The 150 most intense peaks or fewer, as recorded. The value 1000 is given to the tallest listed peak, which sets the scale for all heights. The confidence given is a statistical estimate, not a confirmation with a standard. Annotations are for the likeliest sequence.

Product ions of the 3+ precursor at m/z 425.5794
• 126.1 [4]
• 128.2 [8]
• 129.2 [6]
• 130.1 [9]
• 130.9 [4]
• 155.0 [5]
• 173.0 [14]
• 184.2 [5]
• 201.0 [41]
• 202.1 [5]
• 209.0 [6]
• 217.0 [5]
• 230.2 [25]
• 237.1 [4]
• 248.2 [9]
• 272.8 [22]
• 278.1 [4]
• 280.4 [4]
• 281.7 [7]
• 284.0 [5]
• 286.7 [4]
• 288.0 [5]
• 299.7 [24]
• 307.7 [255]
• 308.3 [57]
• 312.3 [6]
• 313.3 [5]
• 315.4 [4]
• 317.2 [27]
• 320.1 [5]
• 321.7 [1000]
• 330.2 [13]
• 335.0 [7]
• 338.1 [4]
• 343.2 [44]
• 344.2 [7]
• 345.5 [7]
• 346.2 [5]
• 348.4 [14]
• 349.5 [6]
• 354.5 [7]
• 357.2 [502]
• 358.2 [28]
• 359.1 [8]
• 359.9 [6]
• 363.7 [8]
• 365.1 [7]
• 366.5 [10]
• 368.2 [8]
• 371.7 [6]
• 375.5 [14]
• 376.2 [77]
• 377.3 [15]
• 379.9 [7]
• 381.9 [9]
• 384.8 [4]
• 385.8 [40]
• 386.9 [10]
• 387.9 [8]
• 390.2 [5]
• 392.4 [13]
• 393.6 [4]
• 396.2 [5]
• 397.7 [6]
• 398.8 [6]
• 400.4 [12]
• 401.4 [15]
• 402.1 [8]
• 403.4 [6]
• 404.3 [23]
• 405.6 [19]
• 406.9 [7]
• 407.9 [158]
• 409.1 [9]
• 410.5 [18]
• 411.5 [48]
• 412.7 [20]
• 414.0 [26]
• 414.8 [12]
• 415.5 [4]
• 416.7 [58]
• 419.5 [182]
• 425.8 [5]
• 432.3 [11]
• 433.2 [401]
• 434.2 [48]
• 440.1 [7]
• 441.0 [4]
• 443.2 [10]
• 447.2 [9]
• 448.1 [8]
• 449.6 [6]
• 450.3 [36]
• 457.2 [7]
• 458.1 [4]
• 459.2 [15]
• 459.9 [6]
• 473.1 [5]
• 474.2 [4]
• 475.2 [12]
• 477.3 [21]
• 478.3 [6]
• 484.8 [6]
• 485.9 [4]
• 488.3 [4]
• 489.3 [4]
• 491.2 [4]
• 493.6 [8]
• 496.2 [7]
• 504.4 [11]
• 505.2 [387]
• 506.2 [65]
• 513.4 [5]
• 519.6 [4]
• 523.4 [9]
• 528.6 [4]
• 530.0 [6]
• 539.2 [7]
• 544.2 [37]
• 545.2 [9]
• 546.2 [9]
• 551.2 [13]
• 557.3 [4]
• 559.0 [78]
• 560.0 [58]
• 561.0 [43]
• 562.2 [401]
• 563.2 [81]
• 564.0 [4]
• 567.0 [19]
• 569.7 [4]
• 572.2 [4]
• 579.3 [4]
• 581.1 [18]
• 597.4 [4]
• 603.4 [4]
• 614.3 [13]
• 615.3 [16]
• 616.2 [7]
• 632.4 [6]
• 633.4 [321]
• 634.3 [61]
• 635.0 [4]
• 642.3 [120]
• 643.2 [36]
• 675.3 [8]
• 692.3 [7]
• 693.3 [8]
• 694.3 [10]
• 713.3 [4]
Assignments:
- y1 +K(tmt), 376.2
- y2 +G, 433.2
- y3 +E, 562.2
- y4 +A, 633.4
- y4^2+, 317.2
- y5^2+ +H, 385.8
- b3 +(tmt)-AGF, 505.2
- b4 +H, 642.3
- b4^2+, 321.7
- b5^2+ +A, 357.2
- y3-H2O, 544.2
- a3, 477.3
- precursor-H2O^3+, 419.5
- y1 iso1, 377.3
- y2 iso1, 434.2
- b3 iso1, 506.2
- y3-H2O iso1, 545.2
- y3 iso1, 563.2
- y4 iso1, 634.3
- b4 iso1, 643.2
Likeliest peptide: (tmt)-AGFHAEGK(tmt)
P(correct): 99%
Modified residues: a TMT 6/10/11-plex tag on the N-terminus and a TMT 6/10/11-plex tag on K8; Molecular formula: C52[13C]8H93N13[15N]2O15; Calculated mass: 1273.7185 Da; Mass error: -1.6 ppm; Intensity explained: 67%; Bonds covered: 5 of 7; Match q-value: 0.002; Protein match: Leucine-rich repeat-containing protein 40 (Lrrc40, Q9CRC8); Residues the ladder does not order: A1-F3

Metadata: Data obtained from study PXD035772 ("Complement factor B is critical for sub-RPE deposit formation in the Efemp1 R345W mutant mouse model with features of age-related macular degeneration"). The analysed material came from Mus musculus. Proteins were proteolysed with trypsin. Fragmentation by CID; spectra measured on Orbitrap Fusion Lumos. The fragment scans are low resolution (about ±0.5 m/z).